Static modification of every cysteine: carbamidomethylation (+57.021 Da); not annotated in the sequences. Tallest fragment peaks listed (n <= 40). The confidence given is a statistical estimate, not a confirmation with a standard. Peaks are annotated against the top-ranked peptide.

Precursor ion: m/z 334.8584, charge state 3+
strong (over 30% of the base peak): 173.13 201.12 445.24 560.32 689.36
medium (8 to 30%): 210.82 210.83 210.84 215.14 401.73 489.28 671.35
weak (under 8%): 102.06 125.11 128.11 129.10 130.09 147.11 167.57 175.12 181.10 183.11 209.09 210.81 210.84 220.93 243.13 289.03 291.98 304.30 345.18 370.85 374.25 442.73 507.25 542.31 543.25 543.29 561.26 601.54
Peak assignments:
imm. E 102.06
y1-H2O 129.10
y1-NH3 130.09
y1 147.11
a2 173.13
b2-H2O 183.11
b2 201.12
int. LE-CO 215.14
int. LE 243.13
y6^2+ 345.18
y3 374.25
y7^2+ 401.73
y8^2+ 445.24
y4 489.28
y5-H2O 542.31
y5-NH3 543.29
y5 560.32
y6-H2O 671.35
y6 689.36
Best hit: LSLEADRAK
P(correct): 99%
Molecular formula: C42H75N13O15 | Monoisotopic mass: 1001.5506 Da | Backbone bonds with an ion: 7 of 8 | Protein match: FAS-associated factor 1 (FAF1, Q9UNN5) | Residues: 517-525 | Organism: Homo sapiens | Precursor neutral mass: 1001.553 Da

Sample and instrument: This one is from Homo sapiens. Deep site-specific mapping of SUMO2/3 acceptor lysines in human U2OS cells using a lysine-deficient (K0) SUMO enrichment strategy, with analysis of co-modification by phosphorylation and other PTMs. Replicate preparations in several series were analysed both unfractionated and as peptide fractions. Conditions of this sample: strain: U2OS; material: cells; method: Q Exactive HF; fraction: F1. Digestion: trypsin. Spectra were acquired by HCD fragmentation.